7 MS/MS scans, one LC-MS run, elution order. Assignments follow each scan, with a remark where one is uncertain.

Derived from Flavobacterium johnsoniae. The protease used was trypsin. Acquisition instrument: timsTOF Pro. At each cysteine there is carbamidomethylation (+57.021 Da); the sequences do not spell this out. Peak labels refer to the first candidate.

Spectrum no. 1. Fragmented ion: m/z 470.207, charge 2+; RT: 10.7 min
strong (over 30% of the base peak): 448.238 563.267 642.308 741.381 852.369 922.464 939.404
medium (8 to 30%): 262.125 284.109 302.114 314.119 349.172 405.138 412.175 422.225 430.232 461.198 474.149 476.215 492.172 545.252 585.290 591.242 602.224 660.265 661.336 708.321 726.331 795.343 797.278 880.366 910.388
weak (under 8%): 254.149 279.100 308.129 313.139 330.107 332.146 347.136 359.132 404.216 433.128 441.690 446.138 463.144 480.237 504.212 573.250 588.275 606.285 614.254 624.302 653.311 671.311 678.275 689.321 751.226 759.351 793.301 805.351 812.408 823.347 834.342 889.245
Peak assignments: nothing assigned
What it could be: none found

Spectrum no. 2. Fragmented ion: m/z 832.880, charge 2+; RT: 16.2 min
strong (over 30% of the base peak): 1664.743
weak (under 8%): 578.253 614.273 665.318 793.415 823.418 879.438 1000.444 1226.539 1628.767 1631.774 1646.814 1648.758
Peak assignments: 1664.743 (precursor); 665.318 (y5); 1000.444 (b8); 1226.539 (b10); 578.253 (b5-NH3)
What it could be:
1) KDYSTQNYPEYEK (prob. 0.60)

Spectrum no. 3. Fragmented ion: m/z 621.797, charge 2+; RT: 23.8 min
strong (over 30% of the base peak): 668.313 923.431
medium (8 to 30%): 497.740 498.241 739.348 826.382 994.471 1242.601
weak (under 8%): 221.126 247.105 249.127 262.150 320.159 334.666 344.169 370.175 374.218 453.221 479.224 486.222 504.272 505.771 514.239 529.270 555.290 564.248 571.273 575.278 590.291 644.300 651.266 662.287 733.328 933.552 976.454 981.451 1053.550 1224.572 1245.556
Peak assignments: 923.431 (y9); 668.313 (y6); 826.382 (y8); 994.471 (y10); 497.740 (y10 2+); 739.348 (y7); 262.150 (y2); 320.159 (b3); 976.454 (y10-H2O); 221.126 (a2); 249.127 (b2); 453.221 (y9-H2O 2+); 571.273 (y11 2+); 575.278 (b6); 370.175 (y7 2+); 981.451 (b10); 514.239 (y4)
What it could be:
1) TFAPSAPGHDSR (prob. 0.99)

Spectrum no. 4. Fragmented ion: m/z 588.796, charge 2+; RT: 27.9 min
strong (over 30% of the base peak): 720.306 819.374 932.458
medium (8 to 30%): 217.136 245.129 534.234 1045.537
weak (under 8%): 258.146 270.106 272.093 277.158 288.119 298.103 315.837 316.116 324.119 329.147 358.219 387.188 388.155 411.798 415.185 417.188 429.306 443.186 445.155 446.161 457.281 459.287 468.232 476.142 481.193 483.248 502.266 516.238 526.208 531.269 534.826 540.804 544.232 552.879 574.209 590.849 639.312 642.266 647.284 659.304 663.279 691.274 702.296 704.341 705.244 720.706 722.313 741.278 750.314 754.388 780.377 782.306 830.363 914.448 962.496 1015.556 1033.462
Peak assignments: 819.374 (y7); 720.306 (y6); 932.458 (y8); 1045.537 (y9); 534.234 (y4); 245.129 (b2); 217.136 (a2); 663.279 (y5); 387.188 (y3-H2O); 358.219 (b3); 457.281 (b4); 702.296 (y6-H2O); 258.146 (y2-H2O); 754.388 (b7-H2O); 914.448 (y8-H2O); 445.155 (internal-GEEE); 516.238 (y4-H2O)
What it could be:
1) MLIVGEEEEK (prob. 0.99)

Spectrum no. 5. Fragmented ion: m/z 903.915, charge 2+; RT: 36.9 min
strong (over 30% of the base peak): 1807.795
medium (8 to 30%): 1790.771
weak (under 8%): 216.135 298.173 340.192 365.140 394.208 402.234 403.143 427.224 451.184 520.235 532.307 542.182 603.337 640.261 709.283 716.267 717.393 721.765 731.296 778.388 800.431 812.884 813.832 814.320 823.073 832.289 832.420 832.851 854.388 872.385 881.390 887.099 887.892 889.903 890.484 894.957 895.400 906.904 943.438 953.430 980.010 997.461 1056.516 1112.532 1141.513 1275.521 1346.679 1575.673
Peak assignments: 427.224 (b4); 603.337 (y6); 532.307 (y5); 216.135 (y2-H2O); 298.173 (b3); 717.393 (y7); 854.388 (y8); 895.400 (precursor-NH3 2+); 1275.521 (b11); 953.430 (b8)
What it could be:
1) SPIEESFYDNAANLSK with a sodium ion in place of a proton (+21.982 Da); the site is not settled (prob. 0.40)

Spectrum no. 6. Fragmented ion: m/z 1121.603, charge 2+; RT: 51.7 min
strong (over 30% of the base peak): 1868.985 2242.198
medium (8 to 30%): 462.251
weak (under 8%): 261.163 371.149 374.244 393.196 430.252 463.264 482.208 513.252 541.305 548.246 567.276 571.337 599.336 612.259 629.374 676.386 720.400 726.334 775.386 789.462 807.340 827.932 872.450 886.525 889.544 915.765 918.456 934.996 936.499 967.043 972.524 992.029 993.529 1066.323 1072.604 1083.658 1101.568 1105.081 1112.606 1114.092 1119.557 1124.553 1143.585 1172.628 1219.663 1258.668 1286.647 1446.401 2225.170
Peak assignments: 2242.198 (precursor); 1868.985 (y18); 462.251 (y4); 676.386 (y6); 886.525 (y8); 374.244 (b3); 1072.604 (y10); 1112.606 (precursor-H2O 2+); 629.374 (b6); 261.163 (b2); 789.462 (y7); 872.450 (b8); 934.996 (y18 2+)
What it could be:
1) FLLPASDQLNADAPITLN[Deamidated]SLK (prob. 0.80)

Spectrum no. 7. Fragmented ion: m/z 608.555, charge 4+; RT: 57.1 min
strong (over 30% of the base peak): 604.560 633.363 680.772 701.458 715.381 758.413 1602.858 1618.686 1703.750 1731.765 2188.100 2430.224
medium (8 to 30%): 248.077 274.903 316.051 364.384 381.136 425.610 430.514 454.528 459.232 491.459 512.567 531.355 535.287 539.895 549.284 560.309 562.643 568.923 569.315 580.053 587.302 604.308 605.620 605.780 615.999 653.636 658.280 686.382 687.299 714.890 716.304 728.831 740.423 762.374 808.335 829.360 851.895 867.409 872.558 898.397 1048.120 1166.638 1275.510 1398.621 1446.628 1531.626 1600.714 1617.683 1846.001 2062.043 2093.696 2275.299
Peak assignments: nothing assigned
What it could be: no reliable match